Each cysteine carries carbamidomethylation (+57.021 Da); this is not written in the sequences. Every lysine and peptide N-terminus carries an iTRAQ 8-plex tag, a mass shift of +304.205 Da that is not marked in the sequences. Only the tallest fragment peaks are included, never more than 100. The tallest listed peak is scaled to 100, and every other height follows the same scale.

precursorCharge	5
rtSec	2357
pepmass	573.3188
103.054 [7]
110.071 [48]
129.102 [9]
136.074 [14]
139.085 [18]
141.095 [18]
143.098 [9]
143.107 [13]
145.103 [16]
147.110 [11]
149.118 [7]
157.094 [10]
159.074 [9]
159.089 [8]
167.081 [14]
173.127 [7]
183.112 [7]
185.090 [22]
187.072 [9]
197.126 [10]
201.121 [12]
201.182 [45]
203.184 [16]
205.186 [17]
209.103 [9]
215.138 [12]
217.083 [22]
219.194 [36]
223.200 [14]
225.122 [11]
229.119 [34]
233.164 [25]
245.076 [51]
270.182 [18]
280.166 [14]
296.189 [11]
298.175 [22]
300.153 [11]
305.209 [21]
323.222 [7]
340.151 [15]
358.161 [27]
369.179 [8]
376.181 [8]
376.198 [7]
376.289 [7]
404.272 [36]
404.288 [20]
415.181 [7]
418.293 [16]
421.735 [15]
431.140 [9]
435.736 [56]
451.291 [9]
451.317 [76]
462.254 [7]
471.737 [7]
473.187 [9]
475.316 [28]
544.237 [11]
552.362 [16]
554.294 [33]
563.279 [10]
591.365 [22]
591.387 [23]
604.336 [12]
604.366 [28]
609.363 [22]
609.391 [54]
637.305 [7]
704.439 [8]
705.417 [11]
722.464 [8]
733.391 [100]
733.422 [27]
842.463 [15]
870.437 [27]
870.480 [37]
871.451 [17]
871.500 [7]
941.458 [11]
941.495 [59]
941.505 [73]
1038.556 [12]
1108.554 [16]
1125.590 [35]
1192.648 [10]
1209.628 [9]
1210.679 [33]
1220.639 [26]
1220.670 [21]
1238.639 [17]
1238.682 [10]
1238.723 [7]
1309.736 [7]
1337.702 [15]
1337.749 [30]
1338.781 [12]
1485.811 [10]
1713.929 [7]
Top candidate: VAEEHAPSIVFIDEIDAIGTK (secure)
Modified residues: only the fixed ones
Formula: C115[13C]14H208N30[15N]2O40
Explained intensity: 41%
Source protein: AAA+ ATPase domain-containing protein (PSMC1, A0ABI7X944)
Protein positions: 283-303
Precursor neutral mass: 2861.558 Da
Order taken from the database: F11-A17
Fragment annotation: 451.317 y1 +K | 552.362 y2 +T | 609.391 y3 +G | 722.464 y4 +I | 404.288 b1 +V | 475.316 b2 +A | 604.366 b3 +E | 733.391 b4 +E | 435.736 b5^2 +H | 941.495 b6 +A | 1038.556 b7 +P | 1125.590 b8 +S | 1238.682 b9 +I | 1337.749 b10 +V | 591.387 y3-H2O | 296.189 y3-H2O^2 | 462.254 b6-H2O^2 | 554.294 b8-H2O^2 | 1220.670 b9-H2O | 376.289 a1 | 1210.679 a9 | 280.166 int. PSI-H2O | 298.175 int. PSI | 340.151 int. IDE-H2O | 358.161 int. IDE | 473.187 int. DEID | 110.071 H immonium

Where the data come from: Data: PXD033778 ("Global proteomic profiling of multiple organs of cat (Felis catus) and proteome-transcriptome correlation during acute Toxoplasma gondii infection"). The sample was taken from Felis catus. Sample details: time: 7 days post-infection. Digest: trypsin. Spectra from TripleTOF 5600.